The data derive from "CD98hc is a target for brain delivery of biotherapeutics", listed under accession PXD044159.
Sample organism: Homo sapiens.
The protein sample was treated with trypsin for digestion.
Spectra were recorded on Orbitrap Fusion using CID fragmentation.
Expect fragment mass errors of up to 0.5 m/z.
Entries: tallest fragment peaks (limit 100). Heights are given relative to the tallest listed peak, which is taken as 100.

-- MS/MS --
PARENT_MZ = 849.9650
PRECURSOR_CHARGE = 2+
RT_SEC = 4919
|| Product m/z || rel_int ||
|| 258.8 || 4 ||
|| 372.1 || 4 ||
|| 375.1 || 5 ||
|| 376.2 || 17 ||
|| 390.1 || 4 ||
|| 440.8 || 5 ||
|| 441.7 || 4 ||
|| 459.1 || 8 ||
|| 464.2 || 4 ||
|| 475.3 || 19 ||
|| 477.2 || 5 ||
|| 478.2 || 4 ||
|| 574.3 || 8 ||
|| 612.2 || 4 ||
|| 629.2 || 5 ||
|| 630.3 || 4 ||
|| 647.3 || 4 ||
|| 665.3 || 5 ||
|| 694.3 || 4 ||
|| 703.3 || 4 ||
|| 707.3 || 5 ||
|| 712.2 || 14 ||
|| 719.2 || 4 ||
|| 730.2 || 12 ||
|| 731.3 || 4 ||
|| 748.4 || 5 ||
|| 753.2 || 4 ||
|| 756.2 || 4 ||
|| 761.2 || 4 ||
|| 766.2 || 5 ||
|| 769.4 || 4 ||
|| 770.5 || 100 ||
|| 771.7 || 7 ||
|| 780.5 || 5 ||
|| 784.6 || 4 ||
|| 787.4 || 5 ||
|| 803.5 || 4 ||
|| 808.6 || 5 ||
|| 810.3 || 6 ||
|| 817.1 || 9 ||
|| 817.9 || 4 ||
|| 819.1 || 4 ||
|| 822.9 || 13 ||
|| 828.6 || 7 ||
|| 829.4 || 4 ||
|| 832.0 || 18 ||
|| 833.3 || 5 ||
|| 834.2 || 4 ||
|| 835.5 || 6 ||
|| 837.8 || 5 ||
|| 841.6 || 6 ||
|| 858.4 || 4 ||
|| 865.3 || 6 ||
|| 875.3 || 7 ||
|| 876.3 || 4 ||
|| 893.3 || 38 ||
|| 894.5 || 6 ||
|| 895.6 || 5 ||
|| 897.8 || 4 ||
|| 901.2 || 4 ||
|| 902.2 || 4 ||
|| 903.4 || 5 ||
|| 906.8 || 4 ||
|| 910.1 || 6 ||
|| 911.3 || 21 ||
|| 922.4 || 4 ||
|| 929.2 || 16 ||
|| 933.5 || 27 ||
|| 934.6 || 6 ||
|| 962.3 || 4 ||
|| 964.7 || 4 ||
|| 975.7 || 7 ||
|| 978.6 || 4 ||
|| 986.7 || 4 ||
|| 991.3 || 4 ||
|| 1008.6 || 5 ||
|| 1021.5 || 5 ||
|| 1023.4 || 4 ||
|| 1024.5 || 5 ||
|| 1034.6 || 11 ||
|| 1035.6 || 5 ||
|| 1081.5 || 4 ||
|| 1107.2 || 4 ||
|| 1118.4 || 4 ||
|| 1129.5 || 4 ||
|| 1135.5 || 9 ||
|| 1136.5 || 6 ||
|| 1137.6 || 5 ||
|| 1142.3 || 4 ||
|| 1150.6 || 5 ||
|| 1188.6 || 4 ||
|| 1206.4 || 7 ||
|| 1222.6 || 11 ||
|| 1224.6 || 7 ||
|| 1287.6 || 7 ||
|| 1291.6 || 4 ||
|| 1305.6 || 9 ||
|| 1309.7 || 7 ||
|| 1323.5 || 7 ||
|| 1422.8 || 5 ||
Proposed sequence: EM[Oxidation]LSSTTYPVVVK[TMT6plex] 99%
Formula: C73[13C]4H128N15[15N]O24S; Theoretical neutral mass: 1697.9113 Da; Share of listed intensity explained: 47%; Backbone bonds with an ion: 10 of 12; Protein's organism: Homo sapiens; Observed mass: 1697.915 Da
Peaks accounted for: [(372.1, "b3-H2O"), (376.2, "y1"), (390.1, "b3"), (459.1, "b4-H2O"), (475.3, "y2"), (477.2, "b4"), (574.3, "y3"), (647.3, "b6-H2O"), (665.3, "b6"), (712.2, "y11++"), (766.2, "b7"), (770.5, "y5"), (771.7, "y5 13C"), (911.3, "b8-H2O"), (929.2, "b8"), (933.5, "y6"), (934.6, "y6 13C"), (1034.6, "y7"), (1035.6, "y7 13C"), (1135.5, "y8"), (1136.5, "y8 13C"), (1206.4, "b11-H2O"), (1222.6, "y9"), (1224.6, "b11"), (1305.6, "b12-H2O"), (1309.7, "y10"), (1323.5, "b12"), (1422.8, "y11")]